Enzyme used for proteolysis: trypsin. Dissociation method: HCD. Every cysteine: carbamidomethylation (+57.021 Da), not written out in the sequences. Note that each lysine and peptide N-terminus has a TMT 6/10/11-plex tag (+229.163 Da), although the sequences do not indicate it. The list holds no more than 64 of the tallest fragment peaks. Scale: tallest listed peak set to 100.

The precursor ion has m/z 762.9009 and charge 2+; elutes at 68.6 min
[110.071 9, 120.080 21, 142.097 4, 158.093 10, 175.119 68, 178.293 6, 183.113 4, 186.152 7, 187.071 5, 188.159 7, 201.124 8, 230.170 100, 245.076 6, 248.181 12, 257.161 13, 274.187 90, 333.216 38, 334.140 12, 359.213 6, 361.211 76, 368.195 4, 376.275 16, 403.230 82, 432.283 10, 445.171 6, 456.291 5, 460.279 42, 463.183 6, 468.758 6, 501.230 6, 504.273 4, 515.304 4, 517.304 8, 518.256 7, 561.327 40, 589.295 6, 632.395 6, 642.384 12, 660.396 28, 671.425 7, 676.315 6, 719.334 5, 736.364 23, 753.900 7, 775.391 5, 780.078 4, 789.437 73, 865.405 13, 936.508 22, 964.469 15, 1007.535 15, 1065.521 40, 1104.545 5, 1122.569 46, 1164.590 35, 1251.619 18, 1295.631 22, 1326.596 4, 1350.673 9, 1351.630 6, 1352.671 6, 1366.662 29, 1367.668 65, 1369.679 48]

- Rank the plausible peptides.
  MVTVEFADEVR (99%)

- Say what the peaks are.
  175.12 y1, 274.19 y2, 403.23 y3, 518.26 y4, 589.30 y5, 736.36 y6, 865.41 y7, 964.47 y8, 1065.52 y9, 1164.59 y10, 361.21 b1, 460.28 b2, 561.33 b3, 660.40 b4, 789.44 b5, 936.51 b6, 1007.54 b7, 1122.57 b8, 1251.62 b9, 1350.67 b10, 158.09 y1-NH3, 257.16 y2-NH3, 501.23 y4-NH3, 719.33 y6-NH3, 642.38 b4-H2O, 333.22 a1, 432.28 a2, 753.90 parent-H2O²⁺, 183.11 int. VT-H2O, 187.07 int. AD, 201.12 int. VT, 245.08 int. DE, 334.14 int. FAD, 463.18 int. EFAD, 120.08 imm(F), 230.17 cleaved tag

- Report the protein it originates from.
  Fermitin family homolog 2 (FERMT2, Q96AC1, Homo sapiens), residues 623 to 633; the same sequence is also encoded elsewhere (other genes: 1).

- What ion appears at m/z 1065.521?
  m/z 1065.521, ion y9, the last 9 residues (TVEFADEVR), charge 1+.